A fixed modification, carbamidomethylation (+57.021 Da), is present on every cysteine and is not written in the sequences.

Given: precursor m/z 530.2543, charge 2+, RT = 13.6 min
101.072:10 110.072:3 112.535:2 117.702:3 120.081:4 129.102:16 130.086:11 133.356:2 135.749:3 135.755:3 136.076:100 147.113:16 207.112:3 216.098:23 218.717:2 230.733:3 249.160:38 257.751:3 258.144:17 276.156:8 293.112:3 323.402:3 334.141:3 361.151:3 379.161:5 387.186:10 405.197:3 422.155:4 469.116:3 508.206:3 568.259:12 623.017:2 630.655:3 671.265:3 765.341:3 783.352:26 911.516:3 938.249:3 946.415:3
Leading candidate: LYSQYEEK
Probability correct: 99%
Modifications: none
Monoisotopic mass: 1058.4920 Da
Source protein: Myocardial zonula adherens protein (Myzap, Q3UIJ9)
Observed mass: 1058.494 Da
Annotation: [(101.072, "immonium Q"), (129.102, "y1-H2O"), (130.086, "y1-NH3"), (136.076, "immonium Y"), (147.113, "y1"), (216.098, "int SQ"), (249.160, "a2"), (258.144, "y2-H2O"), (276.156, "y2"), (293.112, "int YE"), (361.151, "int YSQ-H2O"), (379.161, "int YSQ"), (387.186, "y3-H2O"), (405.197, "y3"), (422.155, "int YEE"), (508.206, "int SQYE"), (568.259, "y4"), (765.341, "y6-H2O"), (783.352, "y6"), (946.415, "y7")]

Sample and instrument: The sample was obtained from Mus musculus. Recorded for this sample: fraction: SAX fraction pH 3. Proteins were digested with trypsin. Fragmentation was carried out by HCD.